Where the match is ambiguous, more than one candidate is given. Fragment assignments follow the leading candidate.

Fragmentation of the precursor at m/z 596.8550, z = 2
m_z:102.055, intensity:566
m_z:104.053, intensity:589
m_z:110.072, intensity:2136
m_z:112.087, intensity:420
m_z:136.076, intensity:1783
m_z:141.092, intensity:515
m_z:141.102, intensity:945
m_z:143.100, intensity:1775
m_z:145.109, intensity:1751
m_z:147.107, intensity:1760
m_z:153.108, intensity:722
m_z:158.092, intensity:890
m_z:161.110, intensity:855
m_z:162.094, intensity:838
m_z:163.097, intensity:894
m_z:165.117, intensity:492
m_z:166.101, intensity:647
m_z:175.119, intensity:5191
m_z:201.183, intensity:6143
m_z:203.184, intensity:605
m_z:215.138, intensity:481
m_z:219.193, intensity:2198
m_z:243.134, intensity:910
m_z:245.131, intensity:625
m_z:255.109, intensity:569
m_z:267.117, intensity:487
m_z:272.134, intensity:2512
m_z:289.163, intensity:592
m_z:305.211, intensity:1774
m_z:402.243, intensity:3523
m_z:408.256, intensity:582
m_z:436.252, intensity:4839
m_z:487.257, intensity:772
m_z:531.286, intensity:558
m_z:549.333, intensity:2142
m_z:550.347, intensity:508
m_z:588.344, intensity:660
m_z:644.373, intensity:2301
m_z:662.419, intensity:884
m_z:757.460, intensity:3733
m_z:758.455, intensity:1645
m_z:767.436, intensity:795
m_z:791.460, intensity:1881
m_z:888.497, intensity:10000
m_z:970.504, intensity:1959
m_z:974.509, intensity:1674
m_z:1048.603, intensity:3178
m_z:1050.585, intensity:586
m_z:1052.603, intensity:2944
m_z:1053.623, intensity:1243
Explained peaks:
m/z 175.119: y1 +R
m/z 289.163: y2 +N
m/z 402.243: y3 +L
m/z 531.286: y4 +E
m/z 644.373: y5 +L
m/z 757.460: y6 +I
m/z 436.252: b1 +(+304.21)-M
m/z 549.333: b2 +I
m/z 662.419: b3 +L
m/z 791.460: b4 +E
m/z 158.092: y1-NH3
m/z 272.134: y2-NH3
m/z 408.256: a1
m/z 588.344: prec-NH3²⁺
m/z 102.055: E immonium
m/z 104.053: M immonium
m/z 112.087: R-NH3 immonium
m/z 305.211: cleaved tag
Suggested sequence: (+304.21)-MILELNR
Conf.: confident
PTMs: an iTRAQ 8-plex tag on the N-terminus
Bonds covered: 6 of 6
Order not shown by the fragments: none

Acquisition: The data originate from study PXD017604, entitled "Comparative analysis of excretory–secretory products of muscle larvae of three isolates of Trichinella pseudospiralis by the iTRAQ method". Sample from Trichinella pseudospiralis. Excretory-secretory products of muscle larvae from three geographic isolates of Trichinella pseudospiralis (Russia, USA, Australia) were compared by iTRAQ-based quantitative proteomics. Each isolate was labelled with two iTRAQ channels, and all six were pooled, so every run holds all isolates. The sample: material: excretory-secretory products of muscle larvae; time: muscle larva stage; isolates mixed: USA, Australia, Russia (2 channels each). The digest was prepared with trypsin. Tandem mass spectra were obtained on Q Exactive.